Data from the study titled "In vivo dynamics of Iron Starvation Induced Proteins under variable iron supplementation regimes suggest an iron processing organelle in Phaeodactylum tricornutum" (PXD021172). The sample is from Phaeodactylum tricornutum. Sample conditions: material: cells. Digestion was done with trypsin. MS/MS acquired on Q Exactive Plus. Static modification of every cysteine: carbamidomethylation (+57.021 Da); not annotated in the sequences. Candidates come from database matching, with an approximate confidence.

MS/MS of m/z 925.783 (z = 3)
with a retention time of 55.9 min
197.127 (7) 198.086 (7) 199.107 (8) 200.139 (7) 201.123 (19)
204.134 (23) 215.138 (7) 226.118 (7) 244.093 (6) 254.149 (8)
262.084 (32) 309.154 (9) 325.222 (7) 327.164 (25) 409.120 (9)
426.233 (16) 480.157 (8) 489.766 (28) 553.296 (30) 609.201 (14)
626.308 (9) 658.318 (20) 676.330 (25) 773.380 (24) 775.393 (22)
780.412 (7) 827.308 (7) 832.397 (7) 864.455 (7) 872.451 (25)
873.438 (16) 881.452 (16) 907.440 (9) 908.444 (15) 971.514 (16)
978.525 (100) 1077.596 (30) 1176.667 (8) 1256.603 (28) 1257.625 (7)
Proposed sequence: NM[+15.9949]M[+15.9949]AEFAPVKDEGFVVPTQVSYVGK [good]
Mods: oxidation on M2 and oxidation on M3; Cleavages seen: 11 of 24; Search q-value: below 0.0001; Taxon: Phaeodactylum tricornutum; Order not fixed by the main ion series: N1-M2, F6-A7, P8-F14, P17-T18, Q19-V20, S21-V23, G24-K25
Peaks accounted for:
mz,ion
204.13,y2 +GK
553.30,y5 +SYV
780.41,y7 +QV
978.53,y9 +PT
489.77,y9(2+)
1077.60,y10 +V
1176.67,y11 +V
1257.63,y23(2+)
262.08,b2 +NM[+15.9949]
409.12,b3 +M[+15.9949]
480.16,b4 +A
609.20,b5 +E
827.31,b7 +FA
864.46,y8-17
198.09,b2-64
197.13,int(PV)
199.11,int(PT)
309.15,int(PTQ-18)
325.22,int(PVK)
327.16,int(PTQ)
426.23,int(VPTQ)
676.33,int(PTQVSY)